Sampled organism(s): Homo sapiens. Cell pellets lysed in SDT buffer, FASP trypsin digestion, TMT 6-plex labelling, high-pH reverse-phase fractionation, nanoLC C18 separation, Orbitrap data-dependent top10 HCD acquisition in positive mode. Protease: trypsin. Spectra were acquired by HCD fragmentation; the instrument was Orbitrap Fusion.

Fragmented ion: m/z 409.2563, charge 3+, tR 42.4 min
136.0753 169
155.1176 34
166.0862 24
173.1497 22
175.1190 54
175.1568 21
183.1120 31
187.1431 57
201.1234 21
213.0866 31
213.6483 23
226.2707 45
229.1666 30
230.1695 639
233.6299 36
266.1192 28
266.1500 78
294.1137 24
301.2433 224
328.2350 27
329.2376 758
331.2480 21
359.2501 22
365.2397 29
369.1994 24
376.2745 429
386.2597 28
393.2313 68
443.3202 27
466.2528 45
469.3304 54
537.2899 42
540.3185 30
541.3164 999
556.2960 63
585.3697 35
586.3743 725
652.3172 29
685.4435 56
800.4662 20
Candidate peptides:
1. [TMT6plex]-VPDVD[Dehydrated]IK[TMT6plex]: 0.90
Elemental formula: C51[13C]8H98N10[15N]2O15; Monoisotopic mass: 1224.7484 Da; Error: -1.1 ppm; Explained intensity: 76%; Bonds covered: 5 of 6; Neutral mass: 1224.747 Da; Order not shown by the fragments: D5-I6
What each peak is:
| m/z | ion |
|---|---|
| 541.3164 | b3 |
| 329.2376 | b1 |
| 586.3743 | y3 |
| 230.1695 | tag ion |
| 376.2745 | y1 |
| 301.2433 | a1 |
| 685.4435 | y4 |
| 213.0866 | internal-PD |
| 359.2501 | y1-NH3 |
| 800.4662 | y5 |